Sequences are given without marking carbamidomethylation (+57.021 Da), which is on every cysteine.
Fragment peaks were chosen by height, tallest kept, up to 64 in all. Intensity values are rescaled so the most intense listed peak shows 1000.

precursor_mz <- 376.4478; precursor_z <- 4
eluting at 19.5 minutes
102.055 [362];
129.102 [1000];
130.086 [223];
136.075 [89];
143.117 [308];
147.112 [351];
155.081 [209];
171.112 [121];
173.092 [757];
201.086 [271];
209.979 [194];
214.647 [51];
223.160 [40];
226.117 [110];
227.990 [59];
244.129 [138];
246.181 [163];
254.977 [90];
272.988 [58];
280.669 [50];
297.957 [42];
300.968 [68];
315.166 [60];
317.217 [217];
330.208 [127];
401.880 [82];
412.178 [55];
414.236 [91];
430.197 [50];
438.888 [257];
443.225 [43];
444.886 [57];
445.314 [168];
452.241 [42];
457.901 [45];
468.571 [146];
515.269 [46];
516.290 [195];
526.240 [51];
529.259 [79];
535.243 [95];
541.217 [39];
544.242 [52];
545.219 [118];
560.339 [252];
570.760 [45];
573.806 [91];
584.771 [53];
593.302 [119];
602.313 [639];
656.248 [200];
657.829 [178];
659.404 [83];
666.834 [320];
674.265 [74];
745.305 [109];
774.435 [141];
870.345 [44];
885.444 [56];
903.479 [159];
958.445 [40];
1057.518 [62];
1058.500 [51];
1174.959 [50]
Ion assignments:
y1 +K: 147.112
y2 +V: 246.181
y3 +A: 317.217
y4 +K: 445.314
y4++: 223.160
y5 +D: 560.339
y5++: 280.669
y6 +V: 659.404
y6++: 330.208
y7 +D: 774.435
y8 +E: 903.479
y8++: 452.241
y9++ +K: 516.290
y10++ +D: 573.806
y11++ +G: 602.313
y11+++: 401.880
y12++ +E: 666.834
y12+++: 444.886
y13+++ +A: 468.571
b2 +VA: 171.112
y1-H2O: 129.102
y1-NH3: 130.086
y4-NH3++: 214.647
y11-H2O++: 593.302
y12-H2O++: 657.829
b11-H2O++: 584.771
a2: 143.117
AE-CO internal: 173.092
AE internal: 201.086
DK internal: 244.129
DKA internal: 315.166
VDKA internal: 414.236
Imm-E: 102.055
Proposed sequence: VAEGDKEDVDKAVK
Assignment confidence: high
PTMs: none
Formula: C63H107N17O25
Cleavages seen: 13 of 13
Source protein: Aldehyde dehydrogenase, mitochondrial (ALDH2, P05091)
Precursor neutral mass: 1501.762 Da
Order not shown by the fragments: none

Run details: Organism of origin: Homo sapiens. Which fragmentation method? HCD.